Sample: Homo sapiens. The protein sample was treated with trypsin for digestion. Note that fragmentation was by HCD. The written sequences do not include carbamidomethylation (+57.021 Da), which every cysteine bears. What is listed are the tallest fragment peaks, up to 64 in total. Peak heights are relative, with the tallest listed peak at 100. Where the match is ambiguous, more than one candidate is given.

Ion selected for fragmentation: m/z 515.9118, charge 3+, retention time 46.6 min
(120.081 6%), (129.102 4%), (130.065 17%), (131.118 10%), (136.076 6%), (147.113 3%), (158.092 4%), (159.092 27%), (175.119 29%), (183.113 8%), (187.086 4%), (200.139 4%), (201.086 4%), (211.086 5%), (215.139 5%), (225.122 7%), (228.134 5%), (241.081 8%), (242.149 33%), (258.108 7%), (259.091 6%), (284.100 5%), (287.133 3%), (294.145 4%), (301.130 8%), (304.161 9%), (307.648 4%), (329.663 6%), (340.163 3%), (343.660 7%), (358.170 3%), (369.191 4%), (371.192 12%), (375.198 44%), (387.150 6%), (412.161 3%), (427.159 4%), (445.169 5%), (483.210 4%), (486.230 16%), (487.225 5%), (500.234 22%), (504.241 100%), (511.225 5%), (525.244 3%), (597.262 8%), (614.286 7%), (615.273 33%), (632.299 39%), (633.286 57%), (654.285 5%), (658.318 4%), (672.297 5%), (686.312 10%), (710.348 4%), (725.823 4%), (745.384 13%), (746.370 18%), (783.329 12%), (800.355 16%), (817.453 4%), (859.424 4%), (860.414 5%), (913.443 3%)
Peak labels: 175.119 = y1, 304.161 = y2, 375.198 = y3, 504.241 = y4, 632.299 = y5, 745.384 = y6, 859.424 = y7, 242.149 = b2, 371.192 = b3, 500.234 = b4, 686.312 = b5, 800.355 = b6, 913.443 = b7, 158.092 = y1-NH3, 287.133 = y2-NH3, 358.170 = y3-NH3, 486.230 = y4-H2O, 614.286 = y5-H2O, 615.273 = y5-NH3, 307.648 = y5-H2O++, 225.122 = b2-NH3, 483.210 = b4-NH3, 783.329 = b6-NH3, 658.318 = a5, 200.139 = internal NL-CO, 201.086 = internal EA, 228.134 = internal NL, 241.081 = internal EE-H2O, 258.108 = internal QE, 259.091 = internal EE, 301.130 = internal WN, 387.150 = internal QEE, 427.159 = internal EEW-H2O, 445.169 = internal EEW, 159.092 = imm(W)
Ranking: {"LQEEWNLQEAER as its M+1 isotope": "weak", "LQEEWNLQ(deam)EAER": "very weak", "LQEEWN(deam)LQEAER": "very weak"}
Protein: DNA-dependent metalloprotease SPRTN (SPRTN, Q9H040)
Species: Homo sapiens